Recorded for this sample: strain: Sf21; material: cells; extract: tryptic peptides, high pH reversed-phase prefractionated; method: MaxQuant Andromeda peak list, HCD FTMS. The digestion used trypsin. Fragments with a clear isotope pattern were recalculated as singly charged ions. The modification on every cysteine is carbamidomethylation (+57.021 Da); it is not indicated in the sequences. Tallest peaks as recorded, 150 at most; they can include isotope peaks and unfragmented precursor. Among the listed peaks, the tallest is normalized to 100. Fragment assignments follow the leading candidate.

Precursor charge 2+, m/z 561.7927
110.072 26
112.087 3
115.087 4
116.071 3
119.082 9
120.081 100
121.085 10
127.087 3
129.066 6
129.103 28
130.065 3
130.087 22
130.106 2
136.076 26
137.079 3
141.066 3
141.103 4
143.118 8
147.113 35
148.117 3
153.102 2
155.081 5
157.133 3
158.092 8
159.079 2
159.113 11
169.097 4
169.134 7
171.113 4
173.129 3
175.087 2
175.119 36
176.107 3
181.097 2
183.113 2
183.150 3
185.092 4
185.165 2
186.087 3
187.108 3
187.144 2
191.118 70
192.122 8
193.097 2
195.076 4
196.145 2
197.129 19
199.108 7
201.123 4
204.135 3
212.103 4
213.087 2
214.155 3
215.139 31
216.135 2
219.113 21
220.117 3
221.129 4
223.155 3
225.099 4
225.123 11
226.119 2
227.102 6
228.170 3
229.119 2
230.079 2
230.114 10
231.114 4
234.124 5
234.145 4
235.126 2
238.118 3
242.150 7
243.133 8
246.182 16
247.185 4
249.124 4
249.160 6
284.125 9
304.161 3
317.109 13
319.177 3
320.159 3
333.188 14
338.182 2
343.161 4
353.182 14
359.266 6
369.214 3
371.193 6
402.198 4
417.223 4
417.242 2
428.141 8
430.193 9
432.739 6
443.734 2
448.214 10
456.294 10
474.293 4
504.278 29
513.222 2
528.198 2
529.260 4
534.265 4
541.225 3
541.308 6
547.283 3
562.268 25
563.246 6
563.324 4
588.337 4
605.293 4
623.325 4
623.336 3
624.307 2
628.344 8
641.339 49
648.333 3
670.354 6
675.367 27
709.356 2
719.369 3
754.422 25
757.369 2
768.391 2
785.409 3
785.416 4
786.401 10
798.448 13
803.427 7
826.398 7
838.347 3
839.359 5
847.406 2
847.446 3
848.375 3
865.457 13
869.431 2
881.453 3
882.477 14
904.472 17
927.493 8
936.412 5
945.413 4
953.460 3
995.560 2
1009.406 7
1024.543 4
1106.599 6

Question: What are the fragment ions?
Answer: {"147.113": "y1+ +K", "246.182": "y2+ +V", "359.266": "y3+ +L", "474.293": "y4+ +D", "588.337": "y5+ +N", "675.367": "y6+ +S", "803.427": "y7+ +Q", "904.472": "y8+ +T", "219.113": "b2+ +AF", "320.159": "b3+ +T", "129.103": "y1-H2O+", "130.087": "y1-NH3+", "228.170": "y2-H2O+", "785.416": "y7-H2O+", "786.401": "y7-NH3+", "443.734": "y8-H2O++", "191.118": "a2+", "317.109": "int SND", "343.161": "int NDL", "430.193": "int SNDL", "120.081": "immonium F", "121.085": "immonium F isotope", "130.106": "y1-H2O+ isotope", "148.117": "y1+ isotope", "192.122": "a2+ isotope", "220.117": "b2+ isotope", "247.185": "y2+ isotope"}

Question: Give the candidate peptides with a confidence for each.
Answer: AFTQSNDLVK (99%)

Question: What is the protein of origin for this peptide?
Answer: Zinc finger protein 883-like (LOC118267685, A0A9R0D287, Spodoptera frugiperda), residues 500 to 509; it is shared, with other genes numbering 1.